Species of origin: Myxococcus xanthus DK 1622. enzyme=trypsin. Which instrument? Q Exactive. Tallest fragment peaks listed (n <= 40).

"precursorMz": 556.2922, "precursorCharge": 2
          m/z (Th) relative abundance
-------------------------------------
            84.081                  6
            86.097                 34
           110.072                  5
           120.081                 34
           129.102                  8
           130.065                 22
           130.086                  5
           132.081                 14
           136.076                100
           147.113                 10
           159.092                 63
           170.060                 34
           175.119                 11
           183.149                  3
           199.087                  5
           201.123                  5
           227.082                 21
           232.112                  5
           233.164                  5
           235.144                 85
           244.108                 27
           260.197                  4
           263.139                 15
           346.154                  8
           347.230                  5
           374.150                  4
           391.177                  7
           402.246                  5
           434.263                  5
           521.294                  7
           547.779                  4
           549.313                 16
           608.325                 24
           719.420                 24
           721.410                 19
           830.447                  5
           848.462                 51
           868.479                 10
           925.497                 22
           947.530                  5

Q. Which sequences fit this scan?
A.
1. WGFLSSSSLK - 99%

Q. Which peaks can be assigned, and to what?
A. 84.081 (K-NH3 immonium) | 86.097 (L/I immonium) | 120.081 (F immonium) | 129.102 (y(1)-H2O) | 130.086 (y(1)-NH3) | 147.113 (y(1)) | 159.092 (W immonium) | 244.108 (b(2)) | 260.197 (y(2)) | 347.230 (y(3)) | 391.177 (b(3)) | 434.263 (y(4)) | 521.294 (y(5)) | 547.779 (precursor-NH3 2+) | 608.325 (y(6)) | 721.410 (y(7)) | 868.479 (y(8)) | 925.497 (y(9))
Further peaks fit a co-eluting peptide: YVEGIFNLR, charge 2, m/z 555.80; its peaks: 175.119 (y(1)) | 263.139 (b(2)) | 402.246 (y(3)) | 549.313 (y(4)) | 719.420 (y(6)) | 848.462 (y(7)) | 947.530 (y(8))